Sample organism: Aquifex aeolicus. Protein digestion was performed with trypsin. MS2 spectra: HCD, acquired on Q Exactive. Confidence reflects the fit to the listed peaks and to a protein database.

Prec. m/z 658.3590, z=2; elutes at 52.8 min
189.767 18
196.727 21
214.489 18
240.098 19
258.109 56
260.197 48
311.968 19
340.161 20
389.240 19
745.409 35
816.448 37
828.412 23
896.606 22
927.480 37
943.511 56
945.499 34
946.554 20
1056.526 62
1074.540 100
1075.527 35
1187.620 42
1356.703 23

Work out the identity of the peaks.
260.197 -> y2+ +LK; 389.240 -> y3+ +E; 745.409 -> y7+; 816.448 -> y8+ +A; 945.499 -> y9+ +E; 1074.540 -> y10+ +E; 1187.620 -> y11+ +L; 828.412 -> b8+; 927.480 -> b9+ +V; 1056.526 -> b10+ +E; 240.098 -> int. EAG-H2O; 258.109 -> int. EAG

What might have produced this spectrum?
#1 KLEEAGAEVELK	confident

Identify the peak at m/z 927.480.
The ion observed at m/z 927.480 is b9+. It represents the first 9 residues (KLEEAGAEV), charge 1+.

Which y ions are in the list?
y2, y3, y7, y8, y9, y10 and y11.

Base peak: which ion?
m/z: 1074.540 | Ion: y10+ | Description: the last 10 residues (EEAGAEVELK), charge 1+

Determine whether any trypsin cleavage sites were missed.
Total missed: 1 (after K1).